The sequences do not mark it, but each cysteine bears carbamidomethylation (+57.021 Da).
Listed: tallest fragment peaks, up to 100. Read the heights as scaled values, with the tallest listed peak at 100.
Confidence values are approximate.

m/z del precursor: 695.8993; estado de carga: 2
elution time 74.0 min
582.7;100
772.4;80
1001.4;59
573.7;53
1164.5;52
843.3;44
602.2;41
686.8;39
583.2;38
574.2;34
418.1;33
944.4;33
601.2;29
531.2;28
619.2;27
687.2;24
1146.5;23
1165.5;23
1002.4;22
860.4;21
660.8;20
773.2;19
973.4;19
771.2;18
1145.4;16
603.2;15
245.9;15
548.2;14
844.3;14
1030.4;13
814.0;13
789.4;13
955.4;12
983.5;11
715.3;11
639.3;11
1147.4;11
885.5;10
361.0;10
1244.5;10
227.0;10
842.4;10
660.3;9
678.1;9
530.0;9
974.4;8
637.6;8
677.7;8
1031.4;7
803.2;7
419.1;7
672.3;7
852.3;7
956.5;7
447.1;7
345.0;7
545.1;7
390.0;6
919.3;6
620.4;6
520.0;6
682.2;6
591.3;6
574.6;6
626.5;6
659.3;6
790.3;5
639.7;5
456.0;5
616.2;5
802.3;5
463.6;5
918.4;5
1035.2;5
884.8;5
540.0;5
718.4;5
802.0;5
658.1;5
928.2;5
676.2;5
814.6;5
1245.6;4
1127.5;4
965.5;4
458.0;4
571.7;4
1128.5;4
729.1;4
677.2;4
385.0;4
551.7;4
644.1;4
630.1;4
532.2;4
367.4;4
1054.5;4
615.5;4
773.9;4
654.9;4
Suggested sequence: LLYGTAGLAIGDVK
Probability: 0.50
Alternatives: LLYGTAGLALGDVK (0.50)
Leucine and isoleucine cannot be told apart here.
Precursor neutral mass: 1389.784 Da
Assignments (top candidate): 361.0: y3 | 418.1: y4 | 531.2: y5 | 602.2: y6 | 715.3: y7 | 772.4: y8 | 843.3: y9 | 944.4: y10 | 1001.4: y11 | 1164.5: y12 | 582.7: y12^2+ | 639.3: y13^2+ | 227.0: b2 | 390.0: b3 | 447.1: b4 | 548.2: b5 | 619.2: b6 | 676.2: b7 | 789.4: b8 | 860.4: b9 | 973.4: b10 | 1030.4: b11 | 1145.4: b12 | 1244.5: b13 | 983.5: y11-H2O | 1146.5: y12-H2O | 601.2: b6-H2O | 771.2: b8-H2O | 842.4: b9-H2O | 955.4: b10-H2O | 1127.5: b12-H2O | 591.3: a6 | 686.8: precursor-H2O^2+ | 532.2: y5 M+1 | 603.2: y6 M+1 | 773.2: y8 M+1 | 790.3: b8 M+1 | 844.3: y9 M+1 | 956.5: b10-H2O M+1 | 974.4: b10 M+1 | 1002.4: y11 M+1 | 1031.4: b11 M+1 | 1165.5: y12 M+1 | 1245.6: b13 M+1

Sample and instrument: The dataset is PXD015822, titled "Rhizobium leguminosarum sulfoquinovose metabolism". The sample analysed here came from Rhizobium cf. leguminosarum. Experimental condition: material: whole cell lysate; treatment: sulfoquinovose. Proteolysis: trypsin. Recorded with CID fragmentation (instrument: LTQ Orbitrap Elite). The fragment scans are low resolution (about ±0.5 m/z).